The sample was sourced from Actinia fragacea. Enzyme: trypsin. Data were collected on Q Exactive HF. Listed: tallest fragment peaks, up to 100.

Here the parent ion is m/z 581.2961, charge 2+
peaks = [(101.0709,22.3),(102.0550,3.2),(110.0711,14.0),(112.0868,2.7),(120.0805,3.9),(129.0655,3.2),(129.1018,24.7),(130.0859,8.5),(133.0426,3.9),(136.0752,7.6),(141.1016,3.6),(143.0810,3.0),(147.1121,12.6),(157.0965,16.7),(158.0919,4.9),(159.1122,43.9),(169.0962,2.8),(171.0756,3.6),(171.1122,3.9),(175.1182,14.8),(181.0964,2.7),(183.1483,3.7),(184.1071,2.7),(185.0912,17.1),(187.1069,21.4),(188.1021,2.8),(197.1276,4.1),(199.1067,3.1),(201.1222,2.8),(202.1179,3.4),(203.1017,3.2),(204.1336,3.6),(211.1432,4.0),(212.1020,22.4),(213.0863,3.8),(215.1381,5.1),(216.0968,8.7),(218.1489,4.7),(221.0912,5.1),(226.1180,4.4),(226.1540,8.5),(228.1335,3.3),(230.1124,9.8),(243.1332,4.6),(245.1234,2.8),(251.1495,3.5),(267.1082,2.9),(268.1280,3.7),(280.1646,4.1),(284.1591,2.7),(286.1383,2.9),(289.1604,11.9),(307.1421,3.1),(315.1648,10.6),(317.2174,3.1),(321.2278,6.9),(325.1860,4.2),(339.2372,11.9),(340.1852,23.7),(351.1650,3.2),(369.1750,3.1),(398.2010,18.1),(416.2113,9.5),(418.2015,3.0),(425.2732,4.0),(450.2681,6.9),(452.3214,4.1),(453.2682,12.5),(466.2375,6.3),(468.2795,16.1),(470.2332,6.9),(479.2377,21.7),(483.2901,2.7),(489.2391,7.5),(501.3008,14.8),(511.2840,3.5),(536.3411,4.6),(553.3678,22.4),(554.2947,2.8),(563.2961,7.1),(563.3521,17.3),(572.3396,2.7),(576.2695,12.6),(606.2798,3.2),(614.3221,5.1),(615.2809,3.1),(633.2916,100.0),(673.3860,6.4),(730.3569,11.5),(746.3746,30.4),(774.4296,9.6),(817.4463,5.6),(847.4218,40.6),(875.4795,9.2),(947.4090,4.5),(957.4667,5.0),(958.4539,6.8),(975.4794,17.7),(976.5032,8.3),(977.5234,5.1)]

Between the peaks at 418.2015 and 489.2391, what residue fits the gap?
Gap of 71.0376 observed, consistent with residue mass 71.0371 for alanine (A).

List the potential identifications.
  SVQTIGSAENR, probability 99%

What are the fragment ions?
101.0709 imm Q | 102.0550 imm E | 112.0868 imm R-17 | 158.0919 y1-17 | 159.1122 a2 | 169.0962 b2-18 | 171.1122 internal IG | 175.1182 y1 | 187.1069 b2 | 197.1276 internal TI-18 | 202.1179 internal QT-28 | 212.1020 internal QT-18 | 215.1381 internal TI | 216.0968 internal GSA | 228.1335 internal VQ | 230.1124 internal QT | 289.1604 y2 | 315.1648 b3 | 398.2010 b4-18 | 416.2113 b4 | 418.2015 y3 | 479.2377 y9-18^2 | 489.2391 y4 | 511.2840 b5-18 | 576.2695 y5 | 615.2809 y6-18 | 633.2916 y6 | 746.3746 y7 | 847.4218 y8 | 957.4667 y9-18 | 958.4539 y9-17 | 975.4794 y9

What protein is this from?
Succinate dehydrogenase [ubiquinone] flavoprotein subunit, mitochondrial (LOC116293155, A0A6P8HUS3, Actinia tenebrosa), residues 575 to 585.

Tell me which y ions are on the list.
y1, y2, y3, y4, y5, y6, y7, y8 and y9.

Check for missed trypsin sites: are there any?
The peptide contains none.

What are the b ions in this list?
b2, b3 and b4.